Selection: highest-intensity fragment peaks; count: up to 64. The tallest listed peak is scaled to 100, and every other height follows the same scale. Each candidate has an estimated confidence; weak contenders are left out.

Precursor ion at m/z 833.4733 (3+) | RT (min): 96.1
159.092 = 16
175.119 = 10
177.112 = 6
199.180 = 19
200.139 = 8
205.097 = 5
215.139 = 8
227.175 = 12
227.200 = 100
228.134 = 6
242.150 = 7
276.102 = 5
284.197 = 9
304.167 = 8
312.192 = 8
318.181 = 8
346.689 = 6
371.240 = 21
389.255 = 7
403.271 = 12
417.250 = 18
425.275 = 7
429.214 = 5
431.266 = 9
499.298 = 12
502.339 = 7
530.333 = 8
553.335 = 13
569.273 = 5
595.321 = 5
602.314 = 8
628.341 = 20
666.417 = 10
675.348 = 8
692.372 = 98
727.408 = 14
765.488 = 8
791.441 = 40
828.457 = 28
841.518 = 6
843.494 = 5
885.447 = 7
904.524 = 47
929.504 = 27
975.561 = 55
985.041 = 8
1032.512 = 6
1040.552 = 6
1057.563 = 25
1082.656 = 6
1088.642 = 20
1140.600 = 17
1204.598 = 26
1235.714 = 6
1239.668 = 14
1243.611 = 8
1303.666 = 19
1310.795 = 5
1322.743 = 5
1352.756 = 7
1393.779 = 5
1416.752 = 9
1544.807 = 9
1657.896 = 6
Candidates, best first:
#1 IIGFVPTILQIVM[Oxidation]QTTVEQPVR, near certain
Chemical formula: C114H192N28O32S; Explained intensity: 45%; Bond coverage: 17 of 21; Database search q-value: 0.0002; From protein: GH01576p (msk, Q86NK4); Location: 34-55; Measured neutral mass: 2497.398 Da; Order not shown by the fragments: P6-I8, P20-V21
Peak labels: 175.119 [y1]; 199.180 [a2]; 227.175 [b2]; 284.197 [b3]; 304.167 [internal-GFV]; 312.192 [internal-PTI]; 318.181 [internal-IGF]; 371.240 [y3]; 403.271 [a4]; 417.250 [internal-IGFV]; 425.275 [internal-PTIL]; 431.266 [b4]; 499.298 [y4]; 502.339 [a5]; 530.333 [b5]; 553.335 [internal-PTILQ]; 628.341 [y5]; 666.417 [internal-PTILQI]; 727.408 [y6]; 828.457 [y7]; 841.518 [b8]; 929.504 [y8]; 985.041 [y17++]; 1057.563 [y9]; 1082.656 [b10]; 1140.600 [y10-CH4SO]; 1204.598 [y10]; 1239.668 [y11-CH4SO]; 1303.666 [y11]; 1352.756 [y12-CH4SO]; 1416.752 [y12]; 1544.807 [y13]; 1657.896 [y14]

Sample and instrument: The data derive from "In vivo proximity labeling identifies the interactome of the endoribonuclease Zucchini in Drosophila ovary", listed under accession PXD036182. The sample analysed here came from Drosophila melanogaster. Sample details: material: ovary; extract: streptavidin-enriched biotinylated peptides. Protein digestion was performed with trypsin. Instrument: Orbitrap Eclipse (fragmentation by HCD).